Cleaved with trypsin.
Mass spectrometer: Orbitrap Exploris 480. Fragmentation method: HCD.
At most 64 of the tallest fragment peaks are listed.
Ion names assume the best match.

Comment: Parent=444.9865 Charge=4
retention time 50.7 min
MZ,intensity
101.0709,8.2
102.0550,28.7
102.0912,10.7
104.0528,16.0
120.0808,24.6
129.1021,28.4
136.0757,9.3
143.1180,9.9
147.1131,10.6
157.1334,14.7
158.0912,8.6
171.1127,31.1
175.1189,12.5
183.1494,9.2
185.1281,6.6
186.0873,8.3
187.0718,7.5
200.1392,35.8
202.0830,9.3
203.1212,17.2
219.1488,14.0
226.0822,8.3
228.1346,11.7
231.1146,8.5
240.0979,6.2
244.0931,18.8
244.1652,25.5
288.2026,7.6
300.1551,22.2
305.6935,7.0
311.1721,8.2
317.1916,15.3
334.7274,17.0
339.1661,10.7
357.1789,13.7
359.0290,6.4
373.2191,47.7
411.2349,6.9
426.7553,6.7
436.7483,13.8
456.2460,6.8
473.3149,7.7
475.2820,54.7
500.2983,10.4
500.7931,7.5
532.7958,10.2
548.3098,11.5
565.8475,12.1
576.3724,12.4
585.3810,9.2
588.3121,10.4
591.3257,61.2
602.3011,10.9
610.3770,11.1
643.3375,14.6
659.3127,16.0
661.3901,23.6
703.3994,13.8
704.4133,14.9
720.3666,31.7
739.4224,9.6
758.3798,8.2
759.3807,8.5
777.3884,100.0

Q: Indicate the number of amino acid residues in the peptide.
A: Length: 15 residues.

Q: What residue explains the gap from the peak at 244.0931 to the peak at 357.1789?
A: Taking the difference yields 113.0858, in agreement with leucine or isoleucine (L/I), residue mass 113.0841.

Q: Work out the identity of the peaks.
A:
475.2820: y(8)++
200.1392: y(3)-NH3++
102.0550: a(1)
129.1021: y(1)-H2O
244.0931: b(2)
317.1916: y(8)+++
357.1789: b(3)
610.3770: y(5)
339.1661: b(3)-H2O
147.1131: y(1)
588.3121: y(10)-NH3++
532.7958: y(9)++
739.4224: y(6)
226.0822: b(2)-H2O
101.0709: imm. Q
473.3149: y(4)
305.6935: y(5)++
456.2460: b(4)
426.7553: y(7)++

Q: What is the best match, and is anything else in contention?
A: ENIVEQDPLEHGIRK
ID confidence: 0.99

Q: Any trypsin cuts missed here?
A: The missed-cleavage count is 1, with no cut after R14.

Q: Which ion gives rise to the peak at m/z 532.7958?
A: The signal at m/z 532.7958 is annotated y(9)++: the last 9 residues (DPLEHGIRK), charge 2+.

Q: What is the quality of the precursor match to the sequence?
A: theoretical_mz=444.9864; error=+0.2 ppm.